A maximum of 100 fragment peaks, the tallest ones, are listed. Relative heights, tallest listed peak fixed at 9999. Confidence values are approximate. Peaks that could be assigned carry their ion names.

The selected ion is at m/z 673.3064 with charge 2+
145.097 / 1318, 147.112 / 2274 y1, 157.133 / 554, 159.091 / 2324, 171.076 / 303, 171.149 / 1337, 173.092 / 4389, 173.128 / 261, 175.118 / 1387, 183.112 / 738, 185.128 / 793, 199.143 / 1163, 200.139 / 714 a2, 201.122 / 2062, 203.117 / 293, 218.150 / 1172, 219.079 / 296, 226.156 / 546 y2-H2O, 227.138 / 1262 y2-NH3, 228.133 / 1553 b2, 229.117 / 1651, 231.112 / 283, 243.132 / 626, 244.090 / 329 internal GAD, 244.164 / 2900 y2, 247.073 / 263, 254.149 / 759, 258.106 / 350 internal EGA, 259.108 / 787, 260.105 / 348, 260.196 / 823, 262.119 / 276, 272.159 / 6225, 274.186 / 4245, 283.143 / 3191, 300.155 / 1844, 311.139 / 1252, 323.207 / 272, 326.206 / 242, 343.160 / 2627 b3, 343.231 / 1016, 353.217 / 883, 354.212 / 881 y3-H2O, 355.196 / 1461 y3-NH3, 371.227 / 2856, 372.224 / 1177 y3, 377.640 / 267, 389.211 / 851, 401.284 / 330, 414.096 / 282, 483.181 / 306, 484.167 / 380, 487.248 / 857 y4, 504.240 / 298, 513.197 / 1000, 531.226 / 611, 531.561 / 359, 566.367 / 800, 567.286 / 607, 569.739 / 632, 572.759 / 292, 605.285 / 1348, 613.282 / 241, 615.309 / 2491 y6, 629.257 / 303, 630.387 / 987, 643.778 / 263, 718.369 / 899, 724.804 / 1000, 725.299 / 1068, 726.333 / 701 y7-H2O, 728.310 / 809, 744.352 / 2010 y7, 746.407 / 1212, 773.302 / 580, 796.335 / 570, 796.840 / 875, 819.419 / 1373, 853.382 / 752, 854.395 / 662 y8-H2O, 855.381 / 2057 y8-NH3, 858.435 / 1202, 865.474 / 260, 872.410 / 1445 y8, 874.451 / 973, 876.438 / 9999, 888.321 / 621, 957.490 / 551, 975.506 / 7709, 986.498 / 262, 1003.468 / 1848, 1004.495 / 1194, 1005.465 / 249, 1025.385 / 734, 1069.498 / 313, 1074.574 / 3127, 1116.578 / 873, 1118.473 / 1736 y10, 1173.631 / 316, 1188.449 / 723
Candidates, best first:
#1 [Carbamyl]-ALDMQEGADQPK | 85%
#2 other | 15%
Mods: carbamylation on the N-terminus
Calculated mass: 1344.5980 Da
Mass error: +0.2 ppm
Bond coverage: 9 of 11
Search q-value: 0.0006
Source protein: 6-phosphofructo-2-kinase/fructose-2,6-bisphosphatase 2 (Pfkfb2, Q9JJH5)
Protein positions: 500-511
Species: Rattus norvegicus
Neutral mass: 1344.598 Da
Residues whose order the peaks leave open: A1-L2, G7-A8

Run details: The biological source of the sample is Rattus norvegicus. Proteins were cut into peptides with trypsin. Fragmentation was carried out by HCD, with Q Exactive as the instrument.